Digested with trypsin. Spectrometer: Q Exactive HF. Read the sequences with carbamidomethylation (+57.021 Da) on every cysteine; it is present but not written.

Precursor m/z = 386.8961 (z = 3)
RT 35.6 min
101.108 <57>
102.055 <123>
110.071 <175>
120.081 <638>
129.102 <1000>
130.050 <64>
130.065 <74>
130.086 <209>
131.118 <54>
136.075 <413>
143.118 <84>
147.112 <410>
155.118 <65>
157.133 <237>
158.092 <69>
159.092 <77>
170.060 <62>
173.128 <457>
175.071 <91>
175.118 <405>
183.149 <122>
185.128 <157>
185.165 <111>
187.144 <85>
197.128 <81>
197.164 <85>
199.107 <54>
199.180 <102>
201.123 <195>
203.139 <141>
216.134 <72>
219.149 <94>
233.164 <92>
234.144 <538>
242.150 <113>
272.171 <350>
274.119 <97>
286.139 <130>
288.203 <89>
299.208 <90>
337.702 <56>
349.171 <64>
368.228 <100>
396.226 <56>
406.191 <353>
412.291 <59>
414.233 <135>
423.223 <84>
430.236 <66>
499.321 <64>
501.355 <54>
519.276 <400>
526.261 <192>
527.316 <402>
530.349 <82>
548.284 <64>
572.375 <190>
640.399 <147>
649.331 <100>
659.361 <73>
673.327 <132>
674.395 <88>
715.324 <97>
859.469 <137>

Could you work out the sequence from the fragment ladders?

Given a precursor m/z of 386.8961 and a charge of 3+, the neutral mass equals 1157.666 Da.

Reading from the C-terminal end, the y series starts at water plus a proton (19.018):
y1 147.112: +128.094 = K
y2 234.144: +87.032 = S
y3 349.171: +115.027 = D
y4 406.191: +57.020 = G
y5 519.276: +113.085 = L/I
Remainder from the last y ion to MH+: 639.40 = unidentified residues

In the b series, reading runs from the N-terminus and begins at a proton (1.007):
b ion 299.208: +298.201 = unidentified residues
b ion 414.233: +115.025 = D
b ion 527.316: +113.083 = L/I
b ion 640.399: +113.083 = L/I

So far the sequence reads [298.201 Da]DLLLGDSK, with masses in place of the unread parts. Mass does not tell L from I, so L stands for either.

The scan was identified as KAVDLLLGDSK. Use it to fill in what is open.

The gap of 298.201 is KAV, calculated 298.200.
Its calculated mass is 1157.666 Da, and the precursor gives 1157.666.

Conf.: confident
Ion assignments:
101.108,a1
129.102,y1-H2O
130.086,y1-NH3
147.112,y1
199.107,b4-NH3^2
216.134,y2-H2O
234.144,y2
286.139,int. AVD
299.208,b3
349.171,y3
396.226,b4-H2O
406.191,y4
414.233,b4
499.321,a5
519.276,y5
527.316,b5
640.399,b6